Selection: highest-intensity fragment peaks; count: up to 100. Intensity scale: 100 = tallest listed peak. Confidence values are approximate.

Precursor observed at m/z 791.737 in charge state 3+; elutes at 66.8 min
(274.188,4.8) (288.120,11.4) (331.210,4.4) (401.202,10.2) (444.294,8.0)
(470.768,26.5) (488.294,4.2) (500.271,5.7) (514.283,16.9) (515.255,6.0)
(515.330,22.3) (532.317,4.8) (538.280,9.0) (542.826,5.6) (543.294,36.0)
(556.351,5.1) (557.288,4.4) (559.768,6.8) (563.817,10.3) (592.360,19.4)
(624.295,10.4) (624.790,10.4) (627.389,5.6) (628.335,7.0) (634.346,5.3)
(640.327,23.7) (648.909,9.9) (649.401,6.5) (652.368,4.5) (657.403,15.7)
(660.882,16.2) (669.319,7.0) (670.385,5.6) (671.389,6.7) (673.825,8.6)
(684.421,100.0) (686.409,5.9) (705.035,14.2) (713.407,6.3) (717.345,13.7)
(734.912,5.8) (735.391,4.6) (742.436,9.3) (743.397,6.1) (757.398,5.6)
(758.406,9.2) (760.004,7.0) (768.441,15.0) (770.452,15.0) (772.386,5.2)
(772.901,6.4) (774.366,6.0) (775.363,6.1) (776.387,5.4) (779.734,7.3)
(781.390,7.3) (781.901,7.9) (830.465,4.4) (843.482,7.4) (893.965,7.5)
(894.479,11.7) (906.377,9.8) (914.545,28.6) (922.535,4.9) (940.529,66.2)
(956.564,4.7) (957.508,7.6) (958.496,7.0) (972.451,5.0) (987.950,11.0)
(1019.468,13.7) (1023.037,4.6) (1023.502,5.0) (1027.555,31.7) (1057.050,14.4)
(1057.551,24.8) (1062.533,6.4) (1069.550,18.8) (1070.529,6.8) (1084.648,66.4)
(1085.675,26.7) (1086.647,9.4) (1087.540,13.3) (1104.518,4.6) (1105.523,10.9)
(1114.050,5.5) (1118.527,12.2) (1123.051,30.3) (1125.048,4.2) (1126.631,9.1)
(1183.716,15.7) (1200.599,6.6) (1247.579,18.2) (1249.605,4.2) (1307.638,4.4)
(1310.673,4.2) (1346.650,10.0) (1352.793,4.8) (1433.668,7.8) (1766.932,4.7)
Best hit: KAEEQ[Deamidated]GFDLVEVSPTAKPPVCK (95%)
Mods: deamidation on Q5; Molecular formula: C105H169N25O35S; Monoisotopic mass: 2372.1934 Da; Intensity explained: 35%; Bond coverage: 17 of 21; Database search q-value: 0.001; Neutral mass: 2372.189 Da
Assignments:
y9++	470.768
y10++	514.283
y5+	543.294
b10++	559.768
y11++	563.817
b11++	624.295
y12++	628.335
y6+	671.389
b12++	673.825
b13++	717.345
y7+	742.436
y8+	843.482
y17++	893.965
b8+	906.377
y9-H2O+	922.535
y9+	940.529
y18++	958.496
b9+	1019.468
y19++	1023.037
y10+	1027.555
b20++	1062.533
y20++	1087.540
b21-NH3++	1105.523
b21++	1114.050
b10+	1118.527
y21++	1123.051
y11+	1126.631
b11+	1247.579
b12+	1346.650
b13+	1433.668

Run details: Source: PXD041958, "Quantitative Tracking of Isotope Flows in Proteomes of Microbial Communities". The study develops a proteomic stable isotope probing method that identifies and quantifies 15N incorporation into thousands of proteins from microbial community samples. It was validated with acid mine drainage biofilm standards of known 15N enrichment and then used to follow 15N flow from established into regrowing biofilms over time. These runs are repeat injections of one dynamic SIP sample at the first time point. Proteolytic enzyme: trypsin. Run on LTQ Orbitrap Velos, fragmented with CID.